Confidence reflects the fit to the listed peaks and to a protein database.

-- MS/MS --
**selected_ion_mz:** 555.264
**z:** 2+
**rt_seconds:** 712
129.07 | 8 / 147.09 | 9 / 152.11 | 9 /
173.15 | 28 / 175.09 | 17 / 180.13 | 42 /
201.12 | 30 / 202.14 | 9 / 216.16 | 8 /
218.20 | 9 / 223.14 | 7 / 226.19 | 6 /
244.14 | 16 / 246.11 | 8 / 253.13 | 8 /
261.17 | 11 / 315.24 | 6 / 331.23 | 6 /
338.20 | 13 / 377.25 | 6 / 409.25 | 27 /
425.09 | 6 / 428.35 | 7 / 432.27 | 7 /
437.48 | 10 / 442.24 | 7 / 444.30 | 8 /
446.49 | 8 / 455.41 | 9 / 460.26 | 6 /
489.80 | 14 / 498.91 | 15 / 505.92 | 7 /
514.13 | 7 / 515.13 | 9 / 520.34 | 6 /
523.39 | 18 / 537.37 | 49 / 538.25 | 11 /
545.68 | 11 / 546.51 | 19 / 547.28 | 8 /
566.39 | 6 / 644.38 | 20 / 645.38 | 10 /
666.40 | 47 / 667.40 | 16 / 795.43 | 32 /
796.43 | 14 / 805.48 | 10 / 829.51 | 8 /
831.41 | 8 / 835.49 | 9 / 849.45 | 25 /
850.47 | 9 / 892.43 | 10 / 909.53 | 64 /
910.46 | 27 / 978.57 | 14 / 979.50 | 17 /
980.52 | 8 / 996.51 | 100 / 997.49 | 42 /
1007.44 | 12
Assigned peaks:
y1 +R 175.09
y2 +Y 338.20
y3 +A 409.25
y4 +Q 537.37
y5 +E 666.40
y6 +E 795.43
y7 +N 909.53
y7^2 455.41
y8 +S 996.51
y8^2 498.91
b2 +IS 201.12
b3 +N 315.24
b4 +E 444.30
y4-NH3 520.34
y7-NH3 892.43
y8-NH3 979.50
a2 173.15
parent-H2O^2 546.51
y4 iso1 538.25
y5 iso1 667.40
y6 iso1 796.43
y7 iso1 910.46
y8-NH3 iso1 980.52
y8 iso1 997.49
Leading candidate: ISNEEQAYR (confidence 0.99)
Modifications: none
Formula: C46H72N14O18
Theoretical neutral mass: 1108.5149 Da
Intensity explained: 60%
Bonds covered: 8 of 8
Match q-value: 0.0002
Protein: ABC transporter related (Ccel_1177, B8I034)
Protein positions: 256-264
Species: Ruminiclostridium cellulolyticum
Observed mass: 1108.513 Da
Stretches of unproven order: none

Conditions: Conditions of this sample: organism: Ruminiclostridium cellulolyticum + Desulfovibrio vulgaris + Methanospirillum hungatei + Methanosaeta concilii; strain: H10 + Hildenborough + JF-1 + GP6; material: cells (quad-culture cell pellet); medium: modified VM medium with 10 g/L cellulose. Peptides were generated by digestion with trypsin. The spectra come from LTQ Orbitrap Elite, and fragmentation was by HCD. The fragment scans are low resolution (about ±0.5 m/z).